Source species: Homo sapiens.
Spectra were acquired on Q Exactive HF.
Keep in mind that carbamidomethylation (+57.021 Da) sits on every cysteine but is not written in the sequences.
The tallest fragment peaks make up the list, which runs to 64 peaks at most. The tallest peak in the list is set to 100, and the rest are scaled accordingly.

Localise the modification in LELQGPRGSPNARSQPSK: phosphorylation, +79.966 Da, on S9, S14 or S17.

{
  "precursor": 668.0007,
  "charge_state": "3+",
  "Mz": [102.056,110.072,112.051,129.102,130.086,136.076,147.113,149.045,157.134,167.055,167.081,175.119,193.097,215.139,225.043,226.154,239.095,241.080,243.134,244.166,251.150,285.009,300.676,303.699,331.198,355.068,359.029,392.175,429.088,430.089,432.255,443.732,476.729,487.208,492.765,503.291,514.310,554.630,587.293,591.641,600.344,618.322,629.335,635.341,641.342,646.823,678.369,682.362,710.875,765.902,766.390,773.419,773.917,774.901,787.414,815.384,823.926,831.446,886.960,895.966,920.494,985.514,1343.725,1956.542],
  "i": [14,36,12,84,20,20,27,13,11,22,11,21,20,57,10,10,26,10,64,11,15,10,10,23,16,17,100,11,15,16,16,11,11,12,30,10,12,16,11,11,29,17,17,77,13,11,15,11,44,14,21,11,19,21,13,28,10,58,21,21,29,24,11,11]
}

Site assignment: S9 (LELQGPRGS[+79.9663]PNARSQPSK). The evidence from y9++ at 492.765 and y7 at 773.419 fits S9 and not S14. The assignment to S9 agrees with y3 at 331.198, y9++ at 492.765 and y7 at 773.419, while the assignment to S17 does not.

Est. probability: 0.98
Labelled peaks: 129.10 = y1-H2O, 635.34 = p-H3PO4+++, 243.13 = b2, 831.45 = y16-H3PO4++, 215.14 = a2, 710.88 = y14-H3PO4++, 492.77 = y9++, 920.49 = b9-H3PO4, 815.38 = y15-NH3++, 147.11 = y1, 774.90 = y15-H3PO4++, 895.97 = y17-H3PO4++, 130.09 = y1-NH3, 331.20 = y3, 102.06 = immonium E, 787.41 = b15-H3PO4++, 682.36 = y13-H3PO4++, 587.29 = y16+++, 773.42 = y7